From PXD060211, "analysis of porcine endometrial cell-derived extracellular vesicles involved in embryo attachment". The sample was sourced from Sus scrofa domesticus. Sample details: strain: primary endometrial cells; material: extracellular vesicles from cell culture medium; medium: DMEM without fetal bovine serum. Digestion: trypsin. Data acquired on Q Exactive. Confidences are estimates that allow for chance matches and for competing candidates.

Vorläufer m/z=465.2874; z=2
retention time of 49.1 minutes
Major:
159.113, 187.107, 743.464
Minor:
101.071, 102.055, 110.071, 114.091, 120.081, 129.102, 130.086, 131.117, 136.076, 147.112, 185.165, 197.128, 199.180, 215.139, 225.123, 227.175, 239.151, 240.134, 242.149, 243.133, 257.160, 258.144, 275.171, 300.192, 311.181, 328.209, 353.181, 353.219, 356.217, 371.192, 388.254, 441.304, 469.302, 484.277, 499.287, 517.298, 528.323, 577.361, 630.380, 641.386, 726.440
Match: SVLLEIQK (prob. 0.99)
Modifications: none; Monoisotopic mass: 928.5593 Da; Share of listed intensity explained: 89%; Bond coverage: 6 of 7; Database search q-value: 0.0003; Neutral mass: 928.560 Da
Explained peaks: 101.07 is Q immonium, 102.06 is E immonium, 129.10 is y1-H2O, 130.09 is y1-NH3, 147.11 is y1, 159.11 is a2, 187.11 is b2, 199.18 is internal-LL-CO, 215.14 is internal-LE-CO, 225.12 is internal-LE-H2O, 227.18 is internal-LL, 242.15 is internal-IQ, 243.13 is internal-LE, 257.16 is y2-H2O, 258.14 is y2-NH3, 275.17 is y2, 300.19 is b3, 353.18 is internal-EIQ-H2O, 356.22 is internal-LLE, 371.19 is internal-EIQ, 388.25 is y3, 469.30 is internal-LLEI, 484.28 is internal-LEIQ, 499.29 is y4-H2O, 517.30 is y4, 630.38 is y5, 726.44 is y6-NH3, 743.46 is y6